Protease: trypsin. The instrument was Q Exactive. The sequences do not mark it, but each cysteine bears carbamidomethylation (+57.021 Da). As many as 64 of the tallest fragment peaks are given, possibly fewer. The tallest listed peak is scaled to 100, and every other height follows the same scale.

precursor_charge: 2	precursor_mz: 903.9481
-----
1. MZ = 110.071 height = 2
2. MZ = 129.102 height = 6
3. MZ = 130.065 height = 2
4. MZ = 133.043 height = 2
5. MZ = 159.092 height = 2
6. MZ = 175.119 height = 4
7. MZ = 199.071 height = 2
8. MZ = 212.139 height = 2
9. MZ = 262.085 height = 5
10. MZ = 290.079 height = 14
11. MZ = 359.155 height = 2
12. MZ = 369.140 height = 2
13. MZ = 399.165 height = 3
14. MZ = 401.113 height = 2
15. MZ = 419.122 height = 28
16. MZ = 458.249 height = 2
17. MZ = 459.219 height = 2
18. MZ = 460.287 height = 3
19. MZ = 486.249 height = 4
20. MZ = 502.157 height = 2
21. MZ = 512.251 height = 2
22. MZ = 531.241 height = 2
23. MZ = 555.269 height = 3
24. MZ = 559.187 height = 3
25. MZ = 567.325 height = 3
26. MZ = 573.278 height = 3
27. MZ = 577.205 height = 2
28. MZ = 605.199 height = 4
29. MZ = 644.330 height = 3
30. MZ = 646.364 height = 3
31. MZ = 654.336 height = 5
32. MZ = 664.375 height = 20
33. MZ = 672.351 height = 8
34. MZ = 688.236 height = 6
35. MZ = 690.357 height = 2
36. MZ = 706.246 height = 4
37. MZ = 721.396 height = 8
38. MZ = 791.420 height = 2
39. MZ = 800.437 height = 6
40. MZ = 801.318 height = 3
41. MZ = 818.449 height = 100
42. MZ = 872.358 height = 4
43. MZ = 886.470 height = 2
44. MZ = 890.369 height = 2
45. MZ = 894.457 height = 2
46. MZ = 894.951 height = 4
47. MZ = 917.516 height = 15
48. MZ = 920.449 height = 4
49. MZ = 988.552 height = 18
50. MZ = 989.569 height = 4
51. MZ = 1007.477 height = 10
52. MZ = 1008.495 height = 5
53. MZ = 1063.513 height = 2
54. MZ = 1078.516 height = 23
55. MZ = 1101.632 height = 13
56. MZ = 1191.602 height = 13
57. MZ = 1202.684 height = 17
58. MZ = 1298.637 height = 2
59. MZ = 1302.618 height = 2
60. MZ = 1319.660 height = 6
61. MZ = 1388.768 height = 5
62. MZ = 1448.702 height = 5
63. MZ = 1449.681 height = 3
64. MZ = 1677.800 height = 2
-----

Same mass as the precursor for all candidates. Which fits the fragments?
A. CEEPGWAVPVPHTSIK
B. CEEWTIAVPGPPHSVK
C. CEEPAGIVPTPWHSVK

Result: B, CEEWTIAVPGPPHSVK. Matched fragment ions of the b and y series: 4 for A, 14 for B and 4 for C.

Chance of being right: 99%
Peak identities: 567.325 (y5); 664.375 (y6); 721.396 (y7); 818.449 (y8); 917.516 (y9); 988.552 (y10); 1101.632 (y11); 1202.684 (y12); 1388.768 (y13); 290.079 (b2); 419.122 (b3); 605.199 (b4); 706.246 (b5); 890.369 (b7); 129.102 (y1-H2O); 646.364 (y6-H2O); 800.437 (y8-H2O); 401.113 (b3-H2O); 688.236 (b5-H2O); 801.318 (b6-H2O); 872.358 (b7-H2O); 133.043 (a1); 262.085 (a2); 577.205 (a4); 573.278 (int(PGPPHS)); 110.071 (immonium H); 159.092 (immonium W)